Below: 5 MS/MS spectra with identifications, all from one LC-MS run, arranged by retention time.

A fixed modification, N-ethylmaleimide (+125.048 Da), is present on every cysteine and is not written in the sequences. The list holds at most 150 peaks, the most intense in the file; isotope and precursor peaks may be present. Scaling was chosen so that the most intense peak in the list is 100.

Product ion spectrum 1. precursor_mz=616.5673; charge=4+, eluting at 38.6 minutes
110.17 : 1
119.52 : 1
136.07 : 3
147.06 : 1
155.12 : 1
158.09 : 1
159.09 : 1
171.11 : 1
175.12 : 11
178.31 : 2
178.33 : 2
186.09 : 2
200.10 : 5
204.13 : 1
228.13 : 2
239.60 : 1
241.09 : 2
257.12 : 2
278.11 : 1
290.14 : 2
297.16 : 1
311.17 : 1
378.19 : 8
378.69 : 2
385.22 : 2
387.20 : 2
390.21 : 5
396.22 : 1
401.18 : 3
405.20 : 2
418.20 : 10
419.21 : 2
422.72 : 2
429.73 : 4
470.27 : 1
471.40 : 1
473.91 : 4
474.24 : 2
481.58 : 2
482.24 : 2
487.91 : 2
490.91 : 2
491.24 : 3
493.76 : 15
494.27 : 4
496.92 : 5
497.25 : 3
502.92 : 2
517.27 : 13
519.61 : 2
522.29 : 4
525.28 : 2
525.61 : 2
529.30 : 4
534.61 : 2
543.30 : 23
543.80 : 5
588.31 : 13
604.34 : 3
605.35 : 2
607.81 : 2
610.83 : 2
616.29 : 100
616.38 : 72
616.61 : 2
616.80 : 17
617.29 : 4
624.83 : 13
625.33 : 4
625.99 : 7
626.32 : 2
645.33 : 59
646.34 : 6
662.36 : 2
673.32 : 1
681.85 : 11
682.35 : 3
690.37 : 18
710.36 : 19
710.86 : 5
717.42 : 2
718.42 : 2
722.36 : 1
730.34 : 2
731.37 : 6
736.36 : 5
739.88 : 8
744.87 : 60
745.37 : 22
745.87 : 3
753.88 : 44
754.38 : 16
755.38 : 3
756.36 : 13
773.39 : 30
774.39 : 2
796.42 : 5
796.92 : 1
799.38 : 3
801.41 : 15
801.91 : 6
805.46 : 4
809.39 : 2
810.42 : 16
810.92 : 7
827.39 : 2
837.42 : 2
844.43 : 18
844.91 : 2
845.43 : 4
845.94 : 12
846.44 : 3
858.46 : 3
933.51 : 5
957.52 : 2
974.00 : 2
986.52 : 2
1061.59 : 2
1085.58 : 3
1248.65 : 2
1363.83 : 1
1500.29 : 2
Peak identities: y1 +R 175.12; y2 +D 290.14; y3 +Q 418.20; y4 +V 517.27; y5 +A 588.31; y6 +G 645.33; y7 +Q 773.39; y7²⁺ 387.20; y8 +A 844.43; y8²⁺ 422.72; b3 +LDR 385.22; b6 +PAH 690.37; b8 +PA 858.46; b8²⁺ 429.73; b9 +Q 986.52; b9²⁺ 493.76; b10 +V 1085.58; b10²⁺ 543.30; b11 +Y 1248.65; b11²⁺ 624.83; b12²⁺ +N 681.85; b13²⁺ +G 710.36; b13³⁺ 473.91; b14²⁺ +S 753.88; b14³⁺ 502.92; b15²⁺ +L 810.42; b16²⁺ +A 845.94; b18³⁺ +QG 625.99; b19²⁺ +A 974.00; y1-NH3 158.09; y3-NH3 401.18; y7-NH3 756.36; y7-H2O²⁺ 378.19; y8-NH3 827.39; b14-H2O²⁺ 744.87; b15-H2O²⁺ 801.41; b16-NH3²⁺ 837.42; internal AV 171.11; internal QG 186.09; internal AQ 200.10; internal QV 228.13; internal AQG 257.12; internal YN 278.11; internal PAQ 297.16; internal PAQV 396.22; internal PAHPA 474.24; Imm-Y 136.07; y7-H2O²⁺ isotope 378.69; y3 isotope 419.21; b9²⁺ isotope 494.27; b10²⁺ isotope 543.80; b11²⁺ isotope 625.33; b18³⁺ isotope 626.32; y6 isotope 646.34; b12²⁺ isotope 682.35; b13²⁺ isotope 710.86; b14-H2O²⁺ isotope 745.37; b14-H2O²⁺ 2nd isotope 745.87; b14²⁺ isotope 754.38; y7 isotope 774.39; b15-H2O²⁺ isotope 801.91; b15²⁺ isotope 810.92; y8 isotope 845.43; b16²⁺ isotope 846.44
Best match: LDRPAHPAQVYNGSLAQGAVQDR
Reliability: secure
Could also be: none

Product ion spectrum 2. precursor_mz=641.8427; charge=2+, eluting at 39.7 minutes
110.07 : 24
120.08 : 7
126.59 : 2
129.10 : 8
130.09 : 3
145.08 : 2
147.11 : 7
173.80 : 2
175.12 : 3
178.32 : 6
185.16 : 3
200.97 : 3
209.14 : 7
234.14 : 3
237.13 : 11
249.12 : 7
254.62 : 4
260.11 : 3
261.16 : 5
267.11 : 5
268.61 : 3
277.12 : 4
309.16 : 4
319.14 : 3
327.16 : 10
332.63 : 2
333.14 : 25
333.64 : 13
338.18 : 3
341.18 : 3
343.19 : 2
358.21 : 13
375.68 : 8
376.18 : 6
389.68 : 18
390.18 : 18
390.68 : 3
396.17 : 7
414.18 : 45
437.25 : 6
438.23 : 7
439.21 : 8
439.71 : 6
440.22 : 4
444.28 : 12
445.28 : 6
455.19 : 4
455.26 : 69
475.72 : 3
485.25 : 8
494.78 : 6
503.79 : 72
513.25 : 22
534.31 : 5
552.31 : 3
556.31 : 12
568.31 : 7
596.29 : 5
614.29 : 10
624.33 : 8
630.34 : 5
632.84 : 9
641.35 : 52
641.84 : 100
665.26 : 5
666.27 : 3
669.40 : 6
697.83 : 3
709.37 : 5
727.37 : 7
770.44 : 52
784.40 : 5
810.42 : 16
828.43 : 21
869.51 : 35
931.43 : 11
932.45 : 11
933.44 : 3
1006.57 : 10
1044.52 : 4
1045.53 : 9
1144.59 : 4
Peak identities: y1 +K 147.11; y2 +N 261.16; y3 +P 358.21; y4 +P 455.26; y5 +T 556.31; y6 +L 669.40; y7 +T 770.44; y8 +V 869.51; y9 +H 1006.57; y9²⁺ 503.79; y10²⁺ +E 568.31; b2 +FE 277.12; b3 +H 414.18; b4 +V 513.25; b5 +T 614.29; b6 +L 727.37; b7 +T 828.43; y1-H2O 129.10; y1-NH3 130.09; y3-NH3 341.18; y4-H2O 437.25; y4-NH3 438.23; y9-H2O²⁺ 494.78; b3-H2O 396.17; b5-H2O 596.29; b6-H2O 709.37; b7-H2O 810.42; a2 249.12; a4 485.25; precursor-H2O²⁺ 632.84; precursor²⁺ 641.84; internal HV-CO 209.14; internal HV 237.13; internal EH 267.11; internal PPN 309.16; internal HVT 338.18; Imm-H 110.07; Imm-F 120.08
Best match: FEHVTLTPPNK
Reliability: secure
Could also be: none

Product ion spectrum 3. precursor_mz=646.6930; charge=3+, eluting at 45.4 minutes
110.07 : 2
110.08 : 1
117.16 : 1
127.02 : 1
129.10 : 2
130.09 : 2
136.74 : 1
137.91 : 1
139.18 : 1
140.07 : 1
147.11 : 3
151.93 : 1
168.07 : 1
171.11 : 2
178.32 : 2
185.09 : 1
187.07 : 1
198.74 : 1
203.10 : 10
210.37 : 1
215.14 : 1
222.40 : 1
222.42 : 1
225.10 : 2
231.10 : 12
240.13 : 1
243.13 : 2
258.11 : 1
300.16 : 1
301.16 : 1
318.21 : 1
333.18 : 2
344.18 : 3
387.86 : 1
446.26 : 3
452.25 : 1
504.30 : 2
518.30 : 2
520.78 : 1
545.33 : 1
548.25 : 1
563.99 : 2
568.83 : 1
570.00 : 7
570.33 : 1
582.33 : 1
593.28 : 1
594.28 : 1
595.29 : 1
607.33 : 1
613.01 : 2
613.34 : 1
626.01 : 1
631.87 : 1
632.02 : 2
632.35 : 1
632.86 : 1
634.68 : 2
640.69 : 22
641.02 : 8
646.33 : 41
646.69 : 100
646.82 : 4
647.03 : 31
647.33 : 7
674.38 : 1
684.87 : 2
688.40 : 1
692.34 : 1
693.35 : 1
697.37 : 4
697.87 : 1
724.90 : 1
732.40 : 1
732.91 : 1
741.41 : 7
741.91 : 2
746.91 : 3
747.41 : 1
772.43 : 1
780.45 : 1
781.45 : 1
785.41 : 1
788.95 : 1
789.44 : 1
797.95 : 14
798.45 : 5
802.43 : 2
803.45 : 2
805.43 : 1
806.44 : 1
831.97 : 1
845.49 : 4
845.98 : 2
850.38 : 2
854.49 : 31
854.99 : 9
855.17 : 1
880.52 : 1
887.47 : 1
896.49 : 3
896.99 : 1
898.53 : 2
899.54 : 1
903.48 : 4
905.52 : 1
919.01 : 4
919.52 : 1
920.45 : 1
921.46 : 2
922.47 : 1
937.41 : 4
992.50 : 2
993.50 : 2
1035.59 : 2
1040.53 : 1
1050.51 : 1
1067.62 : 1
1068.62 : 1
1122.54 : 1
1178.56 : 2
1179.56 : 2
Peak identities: y1 +K 147.11; y3 +GE 333.18; y4 +L 446.26; y5 +V 545.33; y6 +E 674.38; y7 +Q 802.43; y8 +T 903.48; y8²⁺ 452.25; y9 +H 1040.53; y9²⁺ 520.78; y12²⁺ +RAT 684.87; y13²⁺ +I 741.41; y14²⁺ +I 797.95; y15²⁺ +I 854.49; y15³⁺ 570.00; y16²⁺ +E 919.01; y16³⁺ 613.01; b2 +TE 231.10; b3 +I 344.18; b8 898.53; b9 +H 1035.59; b9²⁺ 518.30; b10²⁺ +T 568.83; b11²⁺ +Q 632.86; b12²⁺ +E 697.37; b13²⁺ +V 746.91; b14²⁺ +L 803.45; b15²⁺ +G 831.97; b16²⁺ +E 896.49; y1-H2O 129.10; y1-NH3 130.09; y7-NH3 785.41; y13-H2O²⁺ 732.40; y14-H2O²⁺ 788.95; y14-NH3²⁺ 789.44; y15-H2O²⁺ 845.49; b7-NH3 780.45; b8-H2O 880.52; b16-H2O²⁺ 887.47; a2 203.10; precursor-H2O³⁺ 640.69; precursor³⁺ 646.69; internal GE 187.07; internal EI-CO 215.14; internal EI 243.13; internal QE 258.11; Imm-H 110.07; y15³⁺ isotope 570.33; y16³⁺ isotope 613.34; precursor-H2O³⁺ isotope 641.02; precursor³⁺ isotope 647.03; b12²⁺ isotope 697.87; y13²⁺ isotope 741.91; b13²⁺ isotope 747.41; y14²⁺ isotope 798.45; y15-H2O²⁺ isotope 845.98; y15²⁺ isotope 854.99; b16²⁺ isotope 896.99; b8 isotope 899.54; y16²⁺ isotope 919.52
Best match: TEIIIRATHTQEVLGEK
Reliability: secure
Could also be: none
Another precursor seems to contribute: LGEADLVEETSK/2 at m/z 645.82, with b2 171.11; b3 300.16; y5 593.28; y7 805.43; y8 920.45

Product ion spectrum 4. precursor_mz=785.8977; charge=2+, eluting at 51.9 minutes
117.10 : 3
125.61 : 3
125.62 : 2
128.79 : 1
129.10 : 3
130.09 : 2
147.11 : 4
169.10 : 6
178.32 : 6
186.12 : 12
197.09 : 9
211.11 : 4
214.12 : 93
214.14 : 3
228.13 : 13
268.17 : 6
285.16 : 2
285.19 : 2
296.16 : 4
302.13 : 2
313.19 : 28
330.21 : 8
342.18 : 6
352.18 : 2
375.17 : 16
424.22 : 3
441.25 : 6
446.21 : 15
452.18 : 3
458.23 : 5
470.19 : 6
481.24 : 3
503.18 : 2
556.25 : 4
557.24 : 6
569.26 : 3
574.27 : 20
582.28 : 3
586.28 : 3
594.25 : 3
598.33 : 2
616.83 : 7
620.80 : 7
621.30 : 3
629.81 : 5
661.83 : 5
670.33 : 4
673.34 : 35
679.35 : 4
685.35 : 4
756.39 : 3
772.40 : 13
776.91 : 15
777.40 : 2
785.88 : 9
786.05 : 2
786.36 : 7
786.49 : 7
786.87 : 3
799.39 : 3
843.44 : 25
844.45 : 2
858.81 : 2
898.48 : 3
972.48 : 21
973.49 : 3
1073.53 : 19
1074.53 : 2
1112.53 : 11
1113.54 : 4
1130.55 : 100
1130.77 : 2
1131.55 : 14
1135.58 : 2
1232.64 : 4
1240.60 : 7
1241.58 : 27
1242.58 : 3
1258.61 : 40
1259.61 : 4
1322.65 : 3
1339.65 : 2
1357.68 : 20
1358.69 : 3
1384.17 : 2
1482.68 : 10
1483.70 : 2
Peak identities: y1 +K 147.11; y2 +C 375.17; y3 +A 446.21; y4 +Q 574.27; y5 +V 673.34; y6 +V 772.40; y7 +A 843.44; y8 +E 972.48; y9 +T 1073.53; y10 +G 1130.55; y11 +Q 1258.61; y11²⁺ 629.81; y12 +V 1357.68; y12²⁺ 679.35; b2 +VN 214.12; b3 +V 313.19; b4 +Q 441.25; b8 799.39; y1-H2O 129.10; y1-NH3 130.09; y4-H2O 556.25; y4-NH3 557.24; y10-H2O 1112.53; y11-H2O 1240.60; y11-NH3 1241.58; y11-H2O²⁺ 620.80; b2-NH3 197.09; b3-NH3 296.16; b4-NH3 424.22; b5-NH3 481.24; b6-NH3 582.28; a2 186.12; a3 285.19; internal VQ 228.13; internal VQG 285.16; internal NVQ 342.18; y11-H2O²⁺ isotope 621.30; y7 isotope 844.45; y8 isotope 973.49; y9 isotope 1074.53; y10-H2O isotope 1113.54; y10 isotope 1131.55; y11-NH3 isotope 1242.58; y11 isotope 1259.61; y12 isotope 1358.69
Best match: VNVQGTEAVVQACK
Reliability: secure
Could also be: none

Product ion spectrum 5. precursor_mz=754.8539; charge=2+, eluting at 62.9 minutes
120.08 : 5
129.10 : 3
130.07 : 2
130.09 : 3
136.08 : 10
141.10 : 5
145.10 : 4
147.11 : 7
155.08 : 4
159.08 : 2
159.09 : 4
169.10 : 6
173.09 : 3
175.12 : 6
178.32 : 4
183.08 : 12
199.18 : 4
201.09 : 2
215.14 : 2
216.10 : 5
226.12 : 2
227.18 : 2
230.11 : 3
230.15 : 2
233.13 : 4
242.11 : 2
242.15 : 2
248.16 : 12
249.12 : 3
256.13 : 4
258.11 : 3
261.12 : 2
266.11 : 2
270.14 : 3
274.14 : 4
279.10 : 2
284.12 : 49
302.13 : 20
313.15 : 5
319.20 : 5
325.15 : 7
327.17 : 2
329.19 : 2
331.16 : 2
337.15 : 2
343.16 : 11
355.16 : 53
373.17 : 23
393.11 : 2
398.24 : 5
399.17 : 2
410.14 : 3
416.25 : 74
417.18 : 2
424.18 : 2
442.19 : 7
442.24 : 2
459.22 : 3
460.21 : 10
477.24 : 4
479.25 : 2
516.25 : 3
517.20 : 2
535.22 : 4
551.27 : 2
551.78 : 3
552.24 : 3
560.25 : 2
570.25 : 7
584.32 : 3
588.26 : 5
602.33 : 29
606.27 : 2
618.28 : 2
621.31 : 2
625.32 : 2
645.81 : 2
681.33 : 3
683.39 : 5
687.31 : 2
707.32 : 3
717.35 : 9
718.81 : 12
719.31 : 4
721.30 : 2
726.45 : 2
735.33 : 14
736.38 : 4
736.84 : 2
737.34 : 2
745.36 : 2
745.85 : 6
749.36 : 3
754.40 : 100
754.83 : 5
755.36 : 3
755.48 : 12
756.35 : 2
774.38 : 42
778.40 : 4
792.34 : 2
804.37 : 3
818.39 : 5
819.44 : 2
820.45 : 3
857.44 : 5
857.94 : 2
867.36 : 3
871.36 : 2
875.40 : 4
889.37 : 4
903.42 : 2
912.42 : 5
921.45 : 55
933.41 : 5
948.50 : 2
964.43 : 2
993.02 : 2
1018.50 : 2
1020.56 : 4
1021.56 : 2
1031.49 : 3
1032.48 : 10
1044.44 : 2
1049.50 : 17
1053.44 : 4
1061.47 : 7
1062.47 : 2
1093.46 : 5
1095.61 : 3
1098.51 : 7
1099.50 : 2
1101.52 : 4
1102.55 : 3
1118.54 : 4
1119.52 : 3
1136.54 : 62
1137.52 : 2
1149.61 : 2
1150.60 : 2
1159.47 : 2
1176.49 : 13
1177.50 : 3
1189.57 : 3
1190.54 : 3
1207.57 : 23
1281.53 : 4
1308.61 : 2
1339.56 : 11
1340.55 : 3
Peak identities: y1 +K 147.11; y2 +T 248.16; y3 +A 319.20; y4 +P 416.25; y5 +W 602.33; y7 +GD 774.38; y8 +F 921.45; y9 +Q 1049.50; y10 +S 1136.54; y11 +A 1207.57; y12 +T 1308.61; b2 +(+42.01)-SA 201.09; b3 +T 302.13; b4 +A 373.17; b5 +S 460.21; b6 +Q 588.26; b7 +F 735.33; b10 +GDW 1093.46; y1-H2O 129.10; y1-NH3 130.09; y2-H2O 230.15; y4-H2O 398.24; y5-H2O 584.32; y9-H2O 1031.49; y9-NH3 1032.48; y9-H2O²⁺ 516.25; y10-H2O 1118.54; y10-NH3 1119.52; y11-H2O 1189.57; y11-NH3 1190.54; y12-H2O²⁺ 645.81; y13-H2O²⁺ 681.33; b2-H2O 183.08; b3-H2O 284.12; b4-H2O 355.16; b5-H2O 442.19; b6-H2O 570.25; b9-H2O 889.37; a2 173.09; a3 274.14; precursor-H2O²⁺ 745.85; internal PA-CO 141.10; internal AS 159.08; internal PA 169.10; internal SQ 216.10; internal PAT 270.14; internal ATAS 331.16; Imm-F 120.08; Imm-W 159.09
Best match: (+42.01)-SATASQFGDWPATK
Reliability: secure
Could also be: none

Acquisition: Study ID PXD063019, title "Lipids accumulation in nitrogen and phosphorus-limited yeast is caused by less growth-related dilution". Organisms in this study: Yarrowia lipolytica and Rhodotorula toruloides. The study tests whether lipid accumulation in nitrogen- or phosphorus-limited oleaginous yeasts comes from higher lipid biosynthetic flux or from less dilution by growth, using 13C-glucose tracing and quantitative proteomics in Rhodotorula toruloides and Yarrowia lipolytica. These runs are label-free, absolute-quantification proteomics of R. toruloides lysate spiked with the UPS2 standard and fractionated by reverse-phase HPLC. Conditions of this sample: strain: IFO0880; material: cells; method: label-free data-dependent acquisition, Orbitrap Fusion Lumos. The protease here was trypsin. Fragmentation mode: HCD.